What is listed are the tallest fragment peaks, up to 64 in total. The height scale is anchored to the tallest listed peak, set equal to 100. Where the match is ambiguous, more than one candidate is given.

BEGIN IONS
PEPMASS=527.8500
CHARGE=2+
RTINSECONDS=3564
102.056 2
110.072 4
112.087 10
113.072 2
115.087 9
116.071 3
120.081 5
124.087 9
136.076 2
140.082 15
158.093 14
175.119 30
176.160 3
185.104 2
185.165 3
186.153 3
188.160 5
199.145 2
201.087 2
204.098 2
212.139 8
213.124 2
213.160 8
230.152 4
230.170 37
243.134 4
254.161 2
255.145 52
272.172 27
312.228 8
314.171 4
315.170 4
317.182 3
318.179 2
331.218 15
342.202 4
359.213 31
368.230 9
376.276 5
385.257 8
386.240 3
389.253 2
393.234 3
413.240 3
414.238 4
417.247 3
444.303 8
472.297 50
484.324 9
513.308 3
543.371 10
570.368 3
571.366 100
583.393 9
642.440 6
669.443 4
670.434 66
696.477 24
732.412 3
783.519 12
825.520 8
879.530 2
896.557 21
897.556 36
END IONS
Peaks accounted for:
175.119	y1+ +R
272.172	y2+ +P
385.257	y3+ +L
484.324	y4+ +V
583.393	y5+ +V
696.477	y6+ +L
359.213	b1+ +(+229.16)-E
472.297	b2+ +L
571.366	b3+ +V
670.434	b4+ +V
783.519	b5+ +L
158.093	y1-NH3+
254.161	y2-H2O+
255.145	y2-NH3+
368.230	y3-NH3+
331.218	a1+
444.303	a2+
543.371	a3+
642.440	a4+
185.165	internal LV-CO
199.145	internal VV
213.160	internal LV
312.228	internal LVV
102.056	Imm-E
112.087	Imm-R-NH3
230.170	whole tag
Candidate: (+229.16)-ELVVLPR (confidence 0.90)
Modified residues: a TMT 6/10/11-plex tag on the N-terminus; Error: +10.0 ppm; Share of listed intensity explained: 73%; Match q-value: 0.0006; Organism: Mus musculus; Order not shown by the fragments: none

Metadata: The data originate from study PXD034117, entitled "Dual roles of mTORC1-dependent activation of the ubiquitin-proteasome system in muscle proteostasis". Material from Mus musculus was analysed. The sample: material: skeletal muscle. The proteins were cleaved with trypsin. Note that the instrument was Q Exactive HF.